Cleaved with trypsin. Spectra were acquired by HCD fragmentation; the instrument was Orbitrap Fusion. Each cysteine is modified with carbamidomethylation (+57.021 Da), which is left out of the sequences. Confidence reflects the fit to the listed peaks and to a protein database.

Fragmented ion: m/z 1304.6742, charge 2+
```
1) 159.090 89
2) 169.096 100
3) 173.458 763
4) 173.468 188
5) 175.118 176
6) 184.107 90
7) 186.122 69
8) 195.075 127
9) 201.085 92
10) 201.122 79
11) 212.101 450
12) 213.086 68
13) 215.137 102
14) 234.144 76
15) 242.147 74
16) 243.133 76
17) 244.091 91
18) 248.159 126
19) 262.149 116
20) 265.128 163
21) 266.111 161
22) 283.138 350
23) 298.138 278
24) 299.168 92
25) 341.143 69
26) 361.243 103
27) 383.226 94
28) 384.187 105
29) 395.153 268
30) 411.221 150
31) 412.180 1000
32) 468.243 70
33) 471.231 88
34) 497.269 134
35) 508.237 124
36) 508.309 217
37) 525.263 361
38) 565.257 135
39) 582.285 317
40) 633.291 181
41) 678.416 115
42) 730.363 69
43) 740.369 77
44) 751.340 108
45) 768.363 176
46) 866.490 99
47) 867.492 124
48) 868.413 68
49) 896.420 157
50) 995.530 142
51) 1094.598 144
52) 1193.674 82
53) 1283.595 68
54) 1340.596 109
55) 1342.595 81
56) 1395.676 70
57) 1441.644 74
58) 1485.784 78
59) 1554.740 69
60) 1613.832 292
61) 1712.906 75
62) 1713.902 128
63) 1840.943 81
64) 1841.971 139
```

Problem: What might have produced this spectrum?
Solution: {"NPAEIGWGAVGAEYVVESTGLFLTK": "almost certain, 99%"}

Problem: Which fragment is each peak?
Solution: {"248.16": "y2", "361.24": "y3", "508.31": "y4", "678.42": "y6", "866.49": "y8", "995.53": "y9", "1094.60": "y10", "1193.67": "y11", "1485.78": "y13", "1613.83": "y15", "1712.91": "y16", "1840.94": "y18", "212.10": "b2", "283.14": "b3", "412.18": "b4", "525.26": "b5", "582.29": "b6", "768.36": "b7", "896.42": "b9", "195.08": "b2-NH3", "265.13": "b3-H2O", "266.11": "b3-NH3", "395.15": "b4-NH3", "508.24": "b5-NH3", "565.26": "b6-NH3", "751.34": "b7-NH3", "184.11": "a2", "384.19": "a4", "497.27": "a5", "740.37": "a7", "169.10": "internal PA", "201.09": "internal AE", "215.14": "internal LT", "243.13": "internal EI", "298.14": "internal PAE", "299.17": "internal AVGA", "411.22": "internal PAEI", "468.24": "internal PAEIG", "159.09": "imm. W", "1713.90": "y16+i"}

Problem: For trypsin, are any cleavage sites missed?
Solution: None were missed.

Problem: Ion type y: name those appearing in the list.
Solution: y2, y3, y4, y6, y8, y9, y10, y11, y13, y15, y16 and y18.

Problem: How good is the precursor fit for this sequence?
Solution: Error in ppm: +4.5 (calculated m/z 1304.6683).